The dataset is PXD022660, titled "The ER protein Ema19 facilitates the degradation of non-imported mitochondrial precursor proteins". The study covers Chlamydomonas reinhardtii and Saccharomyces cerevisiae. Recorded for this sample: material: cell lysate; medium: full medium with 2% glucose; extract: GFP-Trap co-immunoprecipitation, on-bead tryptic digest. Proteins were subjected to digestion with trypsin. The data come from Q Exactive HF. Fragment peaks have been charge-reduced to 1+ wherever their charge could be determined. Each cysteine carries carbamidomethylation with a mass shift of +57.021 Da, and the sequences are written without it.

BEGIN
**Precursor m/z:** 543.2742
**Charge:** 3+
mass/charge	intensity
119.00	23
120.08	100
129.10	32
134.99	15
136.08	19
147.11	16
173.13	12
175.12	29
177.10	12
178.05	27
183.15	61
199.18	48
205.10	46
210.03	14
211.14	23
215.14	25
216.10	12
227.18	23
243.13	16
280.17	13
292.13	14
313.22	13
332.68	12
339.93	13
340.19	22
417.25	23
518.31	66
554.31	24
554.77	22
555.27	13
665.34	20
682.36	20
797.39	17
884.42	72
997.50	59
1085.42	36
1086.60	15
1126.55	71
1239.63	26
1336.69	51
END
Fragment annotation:
120.08,Imm-F
884.42,y7
1126.55,y9
183.15,int PI-CO
997.50,y8
1336.69,y11
205.10,b2
175.12,y1
1239.63,y10
215.14,int IE-CO
554.31,y4
211.14,int PI
417.25,y3
554.77,y9-H2O(2+)
340.19,int PIE
665.34,y5-NH3
682.36,y5
797.39,y6
243.13,int IE
292.13,b3
555.27,y9-NH3(2+)
332.68,y5-H2O(2+)
177.10,a2
Top hit: FGSPIELSDQHIER
Assignment confidence: 0.99
Other candidates: none close
Modified residues: none
Formula: C71H110N20O24
Calculated mass: 1626.8002 Da
Matched intensity: 66%
Bonds covered: 11 of 13
Organism: Saccharomyces cerevisiae
Residues the ladder does not order: F1-G2, I12-E13